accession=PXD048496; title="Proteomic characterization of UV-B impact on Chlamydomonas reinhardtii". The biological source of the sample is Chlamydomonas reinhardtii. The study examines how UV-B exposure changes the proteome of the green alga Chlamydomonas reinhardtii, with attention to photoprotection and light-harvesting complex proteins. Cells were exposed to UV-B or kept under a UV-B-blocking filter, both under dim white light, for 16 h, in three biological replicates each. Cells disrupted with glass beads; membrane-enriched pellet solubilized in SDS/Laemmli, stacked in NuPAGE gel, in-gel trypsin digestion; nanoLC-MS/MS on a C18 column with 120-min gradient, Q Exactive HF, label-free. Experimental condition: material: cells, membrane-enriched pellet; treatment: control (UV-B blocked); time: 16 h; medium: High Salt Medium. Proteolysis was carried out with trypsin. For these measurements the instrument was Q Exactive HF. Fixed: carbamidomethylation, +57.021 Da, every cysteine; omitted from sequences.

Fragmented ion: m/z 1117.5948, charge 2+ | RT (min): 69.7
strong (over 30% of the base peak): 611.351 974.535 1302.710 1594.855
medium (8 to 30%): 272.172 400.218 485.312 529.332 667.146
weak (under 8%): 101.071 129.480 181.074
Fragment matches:
- 272.172: y2
- 611.351: y5
- 974.535: y8
- 1302.710: y12
- 400.218: b4
- 101.071: immonium Q
Candidate sequences:
1) ISQALQQYGTAVSYIPLEPR (prob. 90%)
Chemical formula: C101H160N26O31; Theoretical neutral mass: 2233.1743 Da; Precursor error: +0.3 ppm; Intensity explained: 60%; Cleavages seen: 5 of 19; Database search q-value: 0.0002; Neutral mass: 2233.175 Da